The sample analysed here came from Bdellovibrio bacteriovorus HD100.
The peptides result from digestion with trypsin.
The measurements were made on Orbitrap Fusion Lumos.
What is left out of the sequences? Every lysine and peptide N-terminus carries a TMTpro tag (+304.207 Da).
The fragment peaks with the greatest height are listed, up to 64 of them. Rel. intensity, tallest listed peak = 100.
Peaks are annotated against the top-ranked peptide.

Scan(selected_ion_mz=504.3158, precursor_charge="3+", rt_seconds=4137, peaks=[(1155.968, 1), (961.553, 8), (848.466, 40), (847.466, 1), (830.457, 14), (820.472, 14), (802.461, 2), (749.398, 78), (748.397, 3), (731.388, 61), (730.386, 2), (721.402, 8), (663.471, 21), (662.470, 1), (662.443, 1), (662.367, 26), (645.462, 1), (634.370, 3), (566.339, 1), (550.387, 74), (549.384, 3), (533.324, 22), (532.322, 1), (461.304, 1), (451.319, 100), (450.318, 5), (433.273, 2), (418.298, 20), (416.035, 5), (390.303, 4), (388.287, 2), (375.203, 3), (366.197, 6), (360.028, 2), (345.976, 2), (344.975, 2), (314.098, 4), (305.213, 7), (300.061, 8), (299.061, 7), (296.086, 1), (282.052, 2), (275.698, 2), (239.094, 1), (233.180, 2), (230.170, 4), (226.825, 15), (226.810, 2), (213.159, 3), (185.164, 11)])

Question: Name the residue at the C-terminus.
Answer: K, that is, lysine.

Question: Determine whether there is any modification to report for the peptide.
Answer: The answer is no.

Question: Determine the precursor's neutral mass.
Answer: M = (m/z − 1.00728) × 3 = 1509.926 Da.

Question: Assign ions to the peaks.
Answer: 451.319 y1; 550.387 y2; 275.698 y2(2+); 663.471 y3; 418.298 b1; 533.324 b2; 662.367 b3; 749.398 b4; 848.466 b5; 961.553 b6; 645.462 y3-H2O; 731.388 b4-H2O; 830.457 b5-H2O; 390.303 a1; 634.370 a3; 721.402 a4; 820.472 a5; 185.164 VL-CO internal; 213.159 VL internal; 305.213 cleaved tag

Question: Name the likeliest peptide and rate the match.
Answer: IDESVLVK (0.99)

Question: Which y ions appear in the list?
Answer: y1, y2 and y3.